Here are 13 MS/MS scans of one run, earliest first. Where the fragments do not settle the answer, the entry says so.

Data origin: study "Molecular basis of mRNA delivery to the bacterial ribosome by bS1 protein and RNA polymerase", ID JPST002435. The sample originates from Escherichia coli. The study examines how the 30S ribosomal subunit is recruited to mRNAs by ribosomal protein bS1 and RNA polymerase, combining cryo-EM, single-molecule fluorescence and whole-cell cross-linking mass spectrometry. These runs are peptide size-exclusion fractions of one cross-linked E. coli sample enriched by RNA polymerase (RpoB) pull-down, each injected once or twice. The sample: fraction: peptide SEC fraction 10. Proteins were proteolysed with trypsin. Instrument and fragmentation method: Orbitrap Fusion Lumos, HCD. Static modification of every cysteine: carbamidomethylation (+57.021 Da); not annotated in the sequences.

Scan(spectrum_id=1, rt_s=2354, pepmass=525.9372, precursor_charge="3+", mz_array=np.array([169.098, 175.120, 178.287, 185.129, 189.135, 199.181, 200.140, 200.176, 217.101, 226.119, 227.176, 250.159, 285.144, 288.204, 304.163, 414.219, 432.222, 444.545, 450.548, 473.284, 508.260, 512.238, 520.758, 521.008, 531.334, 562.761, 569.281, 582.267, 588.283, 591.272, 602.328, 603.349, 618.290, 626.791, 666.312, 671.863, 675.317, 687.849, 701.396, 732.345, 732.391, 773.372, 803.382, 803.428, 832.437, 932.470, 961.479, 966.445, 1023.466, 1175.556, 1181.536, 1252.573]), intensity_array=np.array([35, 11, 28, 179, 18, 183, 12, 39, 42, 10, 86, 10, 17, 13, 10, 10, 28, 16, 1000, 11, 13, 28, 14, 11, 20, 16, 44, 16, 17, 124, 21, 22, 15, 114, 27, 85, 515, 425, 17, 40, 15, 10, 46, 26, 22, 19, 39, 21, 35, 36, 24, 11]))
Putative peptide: LIPAGTGYAYHQD(me)R
Probability correct: 80%
Runners-up: LIPAGTGYAYHQDR(me) (prob. 10%)
From protein: DNA-directed RNA polymerase subunit beta' (rpoC, P0A8T8)
Neutral mass: 1574.790 Da
Matched peaks under the best match: 450.548 = y(12)+++, 675.317 = y(12)++, 199.181 = a(2)+, 591.272 = y(10)++, 626.791 = y(11)++, 227.176 = b(2)+, 803.382 = y(6)+, 569.281 = y(4)+, 732.345 = y(5)+, 1023.466 = y(8)+, 432.222 = y(3)+, 512.238 = y(8)++, 666.312 = y(12)-H2O++, 1181.536 = y(10)+, 966.445 = y(7)+, 285.144 = y(4)++, 582.267 = y(10)-H2O++, 562.761 = y(9)++, 1252.573 = y(11)+, 175.120 = y(1)+, 226.119 = int PAG, 304.163 = y(2)+

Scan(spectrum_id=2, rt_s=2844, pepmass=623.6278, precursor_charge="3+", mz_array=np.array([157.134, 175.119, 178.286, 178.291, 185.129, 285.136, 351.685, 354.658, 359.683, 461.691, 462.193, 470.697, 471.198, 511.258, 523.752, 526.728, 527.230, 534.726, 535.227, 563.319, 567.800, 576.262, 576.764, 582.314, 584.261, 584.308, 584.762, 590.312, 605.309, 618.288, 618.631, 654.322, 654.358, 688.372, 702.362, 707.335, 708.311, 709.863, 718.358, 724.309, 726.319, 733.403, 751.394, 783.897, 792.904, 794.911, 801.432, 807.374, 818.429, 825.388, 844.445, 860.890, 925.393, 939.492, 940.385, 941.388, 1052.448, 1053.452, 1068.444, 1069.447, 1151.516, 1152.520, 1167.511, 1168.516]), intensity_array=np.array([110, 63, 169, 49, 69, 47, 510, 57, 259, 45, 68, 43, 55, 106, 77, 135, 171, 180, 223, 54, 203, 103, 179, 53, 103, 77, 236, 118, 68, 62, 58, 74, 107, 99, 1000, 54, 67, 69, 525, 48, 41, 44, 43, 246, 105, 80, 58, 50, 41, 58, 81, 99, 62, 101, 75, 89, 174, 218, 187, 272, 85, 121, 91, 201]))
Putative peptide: M(ox)VHPDQSEQVPGMIER
Probability correct: 80%
Runners-up: MVH(ox)PDQSEQVPGMIER (prob. 5%)
From protein: Small ribosomal subunit protein bS6 (rpsF, P0A4D1)
Neutral mass: 1867.862 Da
Matched peaks under the best match: 702.362 = y(6)+, 351.685 = y(6)++, 535.227 = b(9)++ isotope, 1068.444 = b(9)+, 534.726 = b(9)++, 584.261 = b(10)++, 1167.511 = b(10)+, 941.388 = b(8)+ isotope, 940.385 = b(8)+, 605.309 = y(5)+, 175.119 = y(1)+, 801.432 = y(7)+, 724.309 = b(6)+, 461.691 = b(8)-H2O++, 470.697 = b(8)++

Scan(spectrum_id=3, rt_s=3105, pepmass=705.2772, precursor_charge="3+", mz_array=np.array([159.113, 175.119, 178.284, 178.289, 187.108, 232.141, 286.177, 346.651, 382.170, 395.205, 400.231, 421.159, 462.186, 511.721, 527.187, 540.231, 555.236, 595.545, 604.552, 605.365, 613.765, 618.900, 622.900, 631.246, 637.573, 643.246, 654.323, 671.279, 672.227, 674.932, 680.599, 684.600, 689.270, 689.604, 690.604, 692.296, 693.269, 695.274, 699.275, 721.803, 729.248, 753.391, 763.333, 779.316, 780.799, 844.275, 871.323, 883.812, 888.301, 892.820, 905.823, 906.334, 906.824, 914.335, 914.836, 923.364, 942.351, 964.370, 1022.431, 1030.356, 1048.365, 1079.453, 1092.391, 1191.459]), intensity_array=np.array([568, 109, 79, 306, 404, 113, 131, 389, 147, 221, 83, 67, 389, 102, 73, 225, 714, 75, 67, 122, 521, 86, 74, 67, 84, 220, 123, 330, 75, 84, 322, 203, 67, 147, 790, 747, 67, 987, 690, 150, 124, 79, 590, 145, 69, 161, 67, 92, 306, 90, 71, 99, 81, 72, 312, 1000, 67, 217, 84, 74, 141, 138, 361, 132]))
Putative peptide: SVVSCDTDFGVCAHCYGR, carrying an aluminium ion in place of three protons (+23.958 Da) at an undetermined site
Probability correct: 90%
Runners-up: -
From protein: DNA-directed RNA polymerase subunit beta' (rpoC, P0A8T8)
Neutral mass: 2112.810 Da
Matched peaks: 923.364 = y(7)+, 692.296 = y(5)+, 555.236 = y(4)+, 699.275 = parent-H2O+++, 763.333 = y(6)+, 159.113 = a(2)+, 613.765 = y(10)++, 187.108 = b(2)+, 346.651 = y(5)++, 462.186 = y(7)++, 1092.391 = b(10)+, 671.279 = y(11)++, 914.836 = y(15)++, 888.301 = b(8)+, 540.231 = y(9)++, 395.205 = y(3)+, 643.246 = y(16)+++, 964.370 = y(16)++, 721.803 = y(12)++, 382.170 = y(6)++, 1079.453 = y(9)+, 1191.459 = b(11)+, 286.177 = b(3)+, 232.141 = y(2)+, 175.119 = y(1)+, 511.721 = y(8)++, 906.334 = y(7)-NH3+, 1022.431 = y(8)+, 672.227 = b(6)+, 905.823 = y(15)-H2O++

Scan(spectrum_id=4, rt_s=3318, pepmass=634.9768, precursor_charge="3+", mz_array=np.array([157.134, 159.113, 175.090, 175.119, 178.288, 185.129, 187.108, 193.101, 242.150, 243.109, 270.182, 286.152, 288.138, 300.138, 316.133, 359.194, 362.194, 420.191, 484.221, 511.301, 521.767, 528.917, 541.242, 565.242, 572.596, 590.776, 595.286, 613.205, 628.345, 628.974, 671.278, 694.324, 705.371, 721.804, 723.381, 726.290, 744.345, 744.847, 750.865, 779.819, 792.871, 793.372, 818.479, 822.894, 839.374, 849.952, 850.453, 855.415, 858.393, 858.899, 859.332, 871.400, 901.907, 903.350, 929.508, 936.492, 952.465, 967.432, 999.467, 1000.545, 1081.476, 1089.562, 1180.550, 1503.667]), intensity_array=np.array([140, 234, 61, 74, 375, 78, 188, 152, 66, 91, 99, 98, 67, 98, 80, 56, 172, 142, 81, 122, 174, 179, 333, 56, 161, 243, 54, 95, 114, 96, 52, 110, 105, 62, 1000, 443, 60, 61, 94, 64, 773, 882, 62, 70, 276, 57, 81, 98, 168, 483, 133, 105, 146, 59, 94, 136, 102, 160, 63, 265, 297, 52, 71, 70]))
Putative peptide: HNMDDILQNVPN(deam)HNIK
Probability correct: 45%
Runners-up: -
Neutral mass: 1901.909 Da
Matched peaks: 723.381 = y(6)+, 726.290 = b(6)+, 541.242 = b(9)++, 1081.476 = b(9)+, 839.374 = b(7)+, 590.776 = b(10)++, 362.194 = y(6)++, 967.432 = b(8)+, 420.191 = b(7)++, 936.492 = y(8)+, 511.301 = y(4)+, 628.974 = parent-H2O+++, 613.205 = b(5)+, 484.221 = b(8)++, 1180.550 = b(10)+

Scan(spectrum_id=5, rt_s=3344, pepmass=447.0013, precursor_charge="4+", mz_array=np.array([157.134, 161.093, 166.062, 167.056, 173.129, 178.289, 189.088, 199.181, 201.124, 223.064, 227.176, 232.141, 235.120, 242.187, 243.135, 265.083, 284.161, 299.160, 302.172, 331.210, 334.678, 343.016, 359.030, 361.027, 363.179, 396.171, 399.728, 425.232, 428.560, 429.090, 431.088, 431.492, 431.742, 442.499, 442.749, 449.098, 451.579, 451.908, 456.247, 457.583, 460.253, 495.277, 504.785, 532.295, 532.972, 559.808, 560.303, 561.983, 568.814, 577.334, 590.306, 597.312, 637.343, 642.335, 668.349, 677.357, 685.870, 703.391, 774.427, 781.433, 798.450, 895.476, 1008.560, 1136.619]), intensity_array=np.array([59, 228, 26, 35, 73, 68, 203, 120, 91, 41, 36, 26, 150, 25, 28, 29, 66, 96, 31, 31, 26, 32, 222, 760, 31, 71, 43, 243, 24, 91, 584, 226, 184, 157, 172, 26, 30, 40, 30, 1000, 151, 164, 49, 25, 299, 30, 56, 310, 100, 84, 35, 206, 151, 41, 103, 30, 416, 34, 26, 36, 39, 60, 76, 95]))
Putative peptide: no confident match
Neutral mass: 1783.976 Da

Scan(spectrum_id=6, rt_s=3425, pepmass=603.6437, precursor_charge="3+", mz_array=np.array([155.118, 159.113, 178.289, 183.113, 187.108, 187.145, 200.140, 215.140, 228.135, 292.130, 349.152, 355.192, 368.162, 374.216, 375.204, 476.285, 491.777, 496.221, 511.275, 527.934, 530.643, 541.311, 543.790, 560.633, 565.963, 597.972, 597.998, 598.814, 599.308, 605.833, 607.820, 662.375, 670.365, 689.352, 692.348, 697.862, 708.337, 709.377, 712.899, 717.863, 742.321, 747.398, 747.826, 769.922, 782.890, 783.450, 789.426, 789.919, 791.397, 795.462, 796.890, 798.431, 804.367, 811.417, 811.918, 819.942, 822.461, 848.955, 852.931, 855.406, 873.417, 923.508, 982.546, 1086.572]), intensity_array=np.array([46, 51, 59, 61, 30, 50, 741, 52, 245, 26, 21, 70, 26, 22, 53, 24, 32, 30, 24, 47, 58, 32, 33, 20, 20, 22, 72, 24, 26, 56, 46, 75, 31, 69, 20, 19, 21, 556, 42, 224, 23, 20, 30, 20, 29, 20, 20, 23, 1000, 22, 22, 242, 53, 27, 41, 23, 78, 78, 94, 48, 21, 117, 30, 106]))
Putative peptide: NIFGYQYTIPTHQGR(me)
Probability correct: 85%
Runners-up: -
Calculated monoisotopic mass: 1807.9006 Da
Precursor mass error: +4.8 ppm
From protein: Tryptophanase (tnaA, Q8XB34)
Neutral mass: 1807.909 Da
Matched peaks: 791.397 = y(13)++, 200.140 = a(2)+, 709.377 = y(6)+, 228.135 = b(2)+, 717.863 = y(12)++, 923.508 = y(8)+, 1086.572 = y(9)+, 822.461 = y(7)+, 355.192 = y(6)++, 689.352 = y(11)++, 375.204 = b(3)+, 215.140 = int TI, 187.145 = int TI-CO, 527.934 = y(13)+++, 607.820 = y(10)++, 543.790 = y(9)++, 496.221 = int FGYQ, 782.890 = y(13)-NH3++, 292.130 = int YQ, 368.162 = int FGY, 599.308 = y(10)-NH3++, 511.275 = y(4)+, 598.814 = y(10)-H2O++, 597.972 = parent-NH3+++, 374.216 = y(3)+, 349.152 = int GYQ, 692.348 = y(6)-NH3+

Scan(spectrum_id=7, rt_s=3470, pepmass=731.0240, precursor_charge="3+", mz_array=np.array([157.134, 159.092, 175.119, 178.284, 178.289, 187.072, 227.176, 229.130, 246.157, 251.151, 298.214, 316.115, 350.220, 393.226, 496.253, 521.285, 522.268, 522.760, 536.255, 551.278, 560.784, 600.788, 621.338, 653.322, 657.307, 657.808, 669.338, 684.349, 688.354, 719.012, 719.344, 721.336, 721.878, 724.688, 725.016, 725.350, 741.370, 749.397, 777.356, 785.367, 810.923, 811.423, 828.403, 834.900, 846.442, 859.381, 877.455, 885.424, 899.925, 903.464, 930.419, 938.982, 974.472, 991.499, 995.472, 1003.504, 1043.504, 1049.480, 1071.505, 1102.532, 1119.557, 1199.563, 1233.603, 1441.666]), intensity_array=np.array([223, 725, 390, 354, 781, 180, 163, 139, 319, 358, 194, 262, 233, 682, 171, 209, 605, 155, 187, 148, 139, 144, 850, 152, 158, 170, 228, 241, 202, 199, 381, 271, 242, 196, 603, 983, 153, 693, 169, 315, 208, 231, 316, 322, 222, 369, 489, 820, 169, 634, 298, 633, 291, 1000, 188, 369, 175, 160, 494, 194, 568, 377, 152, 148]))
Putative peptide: HLVGNYGSGWQNQQVEFAR via the M+1 peak
Probability correct: 99%
Runners-up: -
Calculated monoisotopic mass: 2189.0402 Da
From protein: Hydroxylamine reductase (hcp, Q8X6L0)
Neutral mass: 2190.050 Da (M+1 peak)
Matched peaks: 991.499 = y(8)+, 725.350 = y(12)++, 621.338 = y(5)+, 885.424 = b(9)+, 159.092 = immonium W, 749.397 = y(6)+, 393.226 = y(3)+, 522.268 = y(4)+, 725.016 = parent-NH3+++, 1119.557 = y(9)+, 1071.505 = b(10)+, 877.455 = y(7)+, 175.119 = y(1)+, 1199.563 = b(11)+, 251.151 = b(2)+, 834.900 = b(15)++, 246.157 = y(2)+, 828.403 = b(8)+, 785.367 = b(14)++, 974.472 = y(8)-NH3+, 721.336 = b(13)++, 684.349 = b(6)+, 350.220 = b(3)+, 521.285 = b(5)+, 724.688 = parent-H2O+++, 1102.532 = y(9)-NH3+, 536.255 = b(10)++, 1043.504 = a(10)+, 496.253 = y(8)++, 657.808 = b(12)++ isotope, 657.307 = b(12)++, 741.370 = b(7)+, 653.322 = y(10)++, 1441.666 = b(13)+, 551.278 = y(9)-H2O++, 229.130 = y(2)-NH3+

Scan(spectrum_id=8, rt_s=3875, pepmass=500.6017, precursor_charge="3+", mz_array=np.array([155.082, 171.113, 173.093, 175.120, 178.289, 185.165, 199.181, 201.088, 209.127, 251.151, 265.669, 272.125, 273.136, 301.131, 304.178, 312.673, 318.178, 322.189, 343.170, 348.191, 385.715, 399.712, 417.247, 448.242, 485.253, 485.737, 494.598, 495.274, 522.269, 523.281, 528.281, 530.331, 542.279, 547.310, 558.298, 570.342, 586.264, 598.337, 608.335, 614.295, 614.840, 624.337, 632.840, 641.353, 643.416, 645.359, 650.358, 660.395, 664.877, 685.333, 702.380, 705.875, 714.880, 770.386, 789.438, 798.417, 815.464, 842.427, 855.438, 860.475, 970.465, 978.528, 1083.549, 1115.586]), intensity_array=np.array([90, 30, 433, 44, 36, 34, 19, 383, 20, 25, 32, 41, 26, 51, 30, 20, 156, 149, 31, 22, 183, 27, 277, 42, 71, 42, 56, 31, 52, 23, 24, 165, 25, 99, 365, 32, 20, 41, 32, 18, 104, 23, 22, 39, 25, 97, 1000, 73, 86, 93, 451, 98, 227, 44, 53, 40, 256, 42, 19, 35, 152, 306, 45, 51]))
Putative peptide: unassigned
Neutral mass: 1498.783 Da

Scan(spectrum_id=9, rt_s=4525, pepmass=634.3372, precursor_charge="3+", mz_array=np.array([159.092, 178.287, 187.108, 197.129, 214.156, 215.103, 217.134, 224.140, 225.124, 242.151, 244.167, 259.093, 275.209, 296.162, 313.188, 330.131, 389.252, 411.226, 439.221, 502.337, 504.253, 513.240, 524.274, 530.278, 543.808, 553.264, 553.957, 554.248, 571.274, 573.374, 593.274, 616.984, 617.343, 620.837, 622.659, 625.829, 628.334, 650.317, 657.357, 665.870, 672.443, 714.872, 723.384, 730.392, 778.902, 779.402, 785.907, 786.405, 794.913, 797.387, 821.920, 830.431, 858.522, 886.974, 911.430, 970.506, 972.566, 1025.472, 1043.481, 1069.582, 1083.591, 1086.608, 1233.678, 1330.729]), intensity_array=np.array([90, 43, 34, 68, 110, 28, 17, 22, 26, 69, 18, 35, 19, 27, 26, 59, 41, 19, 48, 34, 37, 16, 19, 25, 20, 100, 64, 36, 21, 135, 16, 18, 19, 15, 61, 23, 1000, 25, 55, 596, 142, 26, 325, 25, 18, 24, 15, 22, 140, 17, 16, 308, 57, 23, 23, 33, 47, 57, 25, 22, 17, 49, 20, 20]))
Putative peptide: QLAE(me)DPFNNWVALNKK
Probability correct: 90%
Runners-up: -
Calculated monoisotopic mass: 1899.9843 Da
Precursor mass error: +2.9 ppm
From protein: Small ribosomal subunit protein bS1 (rpsA, P0AG69)
Neutral mass: 1899.990 Da
Matched peaks: 628.334 = parent-H2O+++, 665.870 = y(11)++, 723.384 = y(12)++, 830.431 = y(14)++, 672.443 = y(6)+, 794.913 = y(13)++, 573.374 = y(5)+, 214.156 = a(2)+, 553.264 = b(5)-H2O+, 159.092 = immonium W, 242.151 = b(2)+, 553.957 = y(14)+++, 330.131 = int AE(me)D, 858.522 = y(7)+, 1025.472 = b(9)-H2O+, 657.357 = y(11)-NH3++, 1086.608 = y(9)+, 439.221 = b(4)-NH3+, 972.566 = y(8)+, 389.252 = y(3)+, 554.248 = b(5)-NH3+, 259.093 = int E(me)D, 502.337 = y(4)+, 187.108 = int AE(me)-CO, 215.103 = int AE(me), 296.162 = b(3)-NH3+, 313.188 = b(3)+, 225.124 = b(2)-NH3+, 714.872 = y(12)-NH3++, 530.278 = y(13)+++, 1043.481 = b(9)+, 650.317 = b(6)-H2O+, 911.430 = b(8)-H2O+, 886.974 = y(15)++, 224.140 = b(2)-H2O+, 786.405 = y(13)-NH3++, 1069.582 = y(9)-NH3+, 571.274 = b(5)+, 1233.678 = y(10)+, 1330.729 = y(11)+, 543.808 = y(9)++, 275.209 = y(2)+, 617.343 = y(10)++, 797.387 = b(7)-H2O+, 821.920 = y(14)-NH3++, 785.907 = y(13)-H2O++

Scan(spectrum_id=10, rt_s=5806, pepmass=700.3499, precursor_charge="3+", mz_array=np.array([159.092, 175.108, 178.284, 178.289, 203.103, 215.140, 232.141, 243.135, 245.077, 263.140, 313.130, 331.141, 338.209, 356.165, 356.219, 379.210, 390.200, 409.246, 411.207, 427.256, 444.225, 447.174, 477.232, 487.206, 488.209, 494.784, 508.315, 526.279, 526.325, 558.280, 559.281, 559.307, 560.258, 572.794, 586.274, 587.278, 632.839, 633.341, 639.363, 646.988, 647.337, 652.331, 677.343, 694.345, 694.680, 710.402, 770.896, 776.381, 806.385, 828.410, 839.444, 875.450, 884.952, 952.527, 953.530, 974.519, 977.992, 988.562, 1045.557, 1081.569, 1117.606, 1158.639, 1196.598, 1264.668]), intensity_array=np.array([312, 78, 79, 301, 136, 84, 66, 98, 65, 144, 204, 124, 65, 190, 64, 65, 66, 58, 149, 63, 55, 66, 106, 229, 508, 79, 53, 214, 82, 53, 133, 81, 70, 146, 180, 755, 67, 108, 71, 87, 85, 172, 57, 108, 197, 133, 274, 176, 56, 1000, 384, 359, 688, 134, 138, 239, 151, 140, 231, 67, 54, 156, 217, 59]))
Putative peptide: unassigned
Neutral mass: 2098.028 Da

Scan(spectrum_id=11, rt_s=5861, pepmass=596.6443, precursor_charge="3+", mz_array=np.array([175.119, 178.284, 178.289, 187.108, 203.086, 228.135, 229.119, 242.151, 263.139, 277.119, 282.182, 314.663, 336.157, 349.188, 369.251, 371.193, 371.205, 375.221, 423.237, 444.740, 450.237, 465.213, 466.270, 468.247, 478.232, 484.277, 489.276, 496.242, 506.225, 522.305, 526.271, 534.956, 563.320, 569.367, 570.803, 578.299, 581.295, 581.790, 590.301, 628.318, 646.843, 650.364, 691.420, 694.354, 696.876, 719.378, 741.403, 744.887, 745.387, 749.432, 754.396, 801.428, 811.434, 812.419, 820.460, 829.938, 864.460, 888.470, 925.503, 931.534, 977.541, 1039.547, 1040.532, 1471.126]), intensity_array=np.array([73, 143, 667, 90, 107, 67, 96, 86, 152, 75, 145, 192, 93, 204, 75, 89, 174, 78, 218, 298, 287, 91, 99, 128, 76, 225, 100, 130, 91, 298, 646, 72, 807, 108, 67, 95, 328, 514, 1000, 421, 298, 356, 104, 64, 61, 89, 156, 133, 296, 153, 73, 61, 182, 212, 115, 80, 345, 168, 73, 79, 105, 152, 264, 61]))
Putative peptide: EGLN(-nh3)VLQYFISTHGAR
Probability correct: 75%
Runners-up: -
Neutral mass: 1786.911 Da
Matched peaks: 590.301 = y(10)++, 526.271 = y(9)++, 581.790 = y(10)-NH3++, 628.318 = y(6)+, 581.295 = y(10)-H2O++, 444.740 = y(8)++, 646.843 = y(11)++, 314.663 = y(6)++, 371.205 = y(7)++, 888.470 = y(8)+, 741.403 = y(7)+, 744.887 = y(13)++, 496.242 = b(5)+, 468.247 = a(5)+, 719.378 = b(7)-H2O+, 829.938 = y(15)++, 478.232 = b(5)-H2O+, 175.119 = y(1)+, 801.428 = y(14)++

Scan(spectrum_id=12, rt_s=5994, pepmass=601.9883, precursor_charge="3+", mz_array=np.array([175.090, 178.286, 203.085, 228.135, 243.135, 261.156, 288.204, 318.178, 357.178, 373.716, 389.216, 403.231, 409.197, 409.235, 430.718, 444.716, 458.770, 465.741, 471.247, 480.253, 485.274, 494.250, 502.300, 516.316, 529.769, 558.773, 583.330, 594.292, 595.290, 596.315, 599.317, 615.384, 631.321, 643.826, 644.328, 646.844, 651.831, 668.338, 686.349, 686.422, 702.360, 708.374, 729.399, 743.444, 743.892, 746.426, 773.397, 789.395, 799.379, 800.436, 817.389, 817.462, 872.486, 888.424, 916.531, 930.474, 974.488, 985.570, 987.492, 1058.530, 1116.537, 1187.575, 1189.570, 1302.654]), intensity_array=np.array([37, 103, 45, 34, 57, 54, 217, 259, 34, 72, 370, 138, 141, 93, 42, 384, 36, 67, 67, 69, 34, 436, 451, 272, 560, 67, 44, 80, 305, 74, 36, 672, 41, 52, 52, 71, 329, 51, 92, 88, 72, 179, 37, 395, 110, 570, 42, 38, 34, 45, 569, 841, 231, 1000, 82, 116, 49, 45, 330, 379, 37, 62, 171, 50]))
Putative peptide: N(deam)YRPVADAVAMLLAGNK
Probability correct: 90%
Runners-up: -
Calculated monoisotopic mass: 1802.9349 Da
Precursor mass error: +4.5 ppm
From protein: RNA polymerase-associated protein RapA (rapA, P60241)
Neutral mass: 1802.943 Da
Matched peaks: 888.424 = b(8)+, 817.462 = y(8)+, 615.384 = y(6)+, 746.426 = y(7)+, 817.389 = b(7)+, 529.769 = b(10)++, 502.300 = y(5)+, 494.250 = b(9)++, 444.716 = b(8)++, 1058.530 = b(10)+, 389.216 = y(4)+, 987.492 = b(9)+, 651.831 = b(12)++, 595.290 = b(11)++, 318.178 = y(3)+, 708.374 = b(13)++, 1189.570 = b(11)+, 409.197 = b(7)++, 743.892 = b(14)++, 409.235 = y(8)++, 916.531 = y(9)+, 596.315 = parent-NH3+++, 373.716 = y(7)++, 702.360 = b(6)+, 261.156 = y(2)+, 1302.654 = b(12)+, 203.085 = int AM, 800.436 = y(8)-NH3+, 631.321 = b(5)+, 789.395 = a(7)+, 729.399 = y(7)-NH3+, 175.090 = int AM-CO, 458.770 = y(9)++, 357.178 = int VADA, 799.379 = b(7)-H2O+, 485.274 = y(5)-NH3+

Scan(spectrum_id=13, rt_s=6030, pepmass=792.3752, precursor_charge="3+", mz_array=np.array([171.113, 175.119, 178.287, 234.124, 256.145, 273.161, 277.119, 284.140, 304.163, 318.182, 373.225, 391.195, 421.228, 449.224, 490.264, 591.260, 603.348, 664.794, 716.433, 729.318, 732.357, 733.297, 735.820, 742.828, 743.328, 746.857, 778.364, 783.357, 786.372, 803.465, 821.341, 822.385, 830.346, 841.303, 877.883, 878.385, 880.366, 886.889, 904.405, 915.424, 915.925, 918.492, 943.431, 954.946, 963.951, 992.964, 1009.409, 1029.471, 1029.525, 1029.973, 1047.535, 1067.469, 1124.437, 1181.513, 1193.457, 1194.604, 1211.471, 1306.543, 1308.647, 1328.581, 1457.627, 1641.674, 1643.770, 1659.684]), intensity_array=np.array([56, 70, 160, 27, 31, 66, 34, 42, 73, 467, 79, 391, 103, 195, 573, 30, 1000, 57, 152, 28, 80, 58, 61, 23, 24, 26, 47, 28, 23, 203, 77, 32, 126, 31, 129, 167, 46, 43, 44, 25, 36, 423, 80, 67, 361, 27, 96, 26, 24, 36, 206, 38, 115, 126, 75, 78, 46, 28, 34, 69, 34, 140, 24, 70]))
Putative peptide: VAFMPWN(deam)GYNFEDSILVSER
Probability correct: 95%
Runners-up: -
Calculated monoisotopic mass: 2374.0940 Da
Precursor mass error: +4.1 ppm
From protein: DNA-directed RNA polymerase subunit beta (rpoB, P0A8V4)
Neutral mass: 2374.104 Da
Matched peaks: 603.348 = y(5)+, 490.264 = y(4)+, 318.182 = b(3)+, 918.492 = y(8)+, 391.195 = y(3)+, 963.951 = y(16)++, 1047.535 = y(9)+, 803.465 = y(7)+, 449.224 = b(4)+, 716.433 = y(6)+, 1641.674 = b(14)-H2O+, 1181.513 = b(10)+, 421.228 = a(4)+, 732.357 = b(6)+, 1194.604 = y(10)+, 304.163 = y(2)+, 175.119 = y(1)+, 1659.684 = b(14)+, 1328.581 = b(11)+, 954.946 = y(16)-H2O++, 733.297 = int PWN(deam)GYN, 171.113 = b(2)+, 904.405 = b(8)+, 284.140 = int PW, 1067.469 = b(9)+, 915.925 = y(15)++ isotope, 1029.973 = y(17)++ isotope, 1457.627 = b(12)+, 1308.647 = y(11)+, 277.119 = int FE, 822.385 = y(14)++, 256.145 = int PW-CO, 1029.471 = y(17)++, 915.424 = y(15)++, 1029.525 = y(9)-H2O+, 1643.770 = y(14)+, 786.372 = parent-H2O+++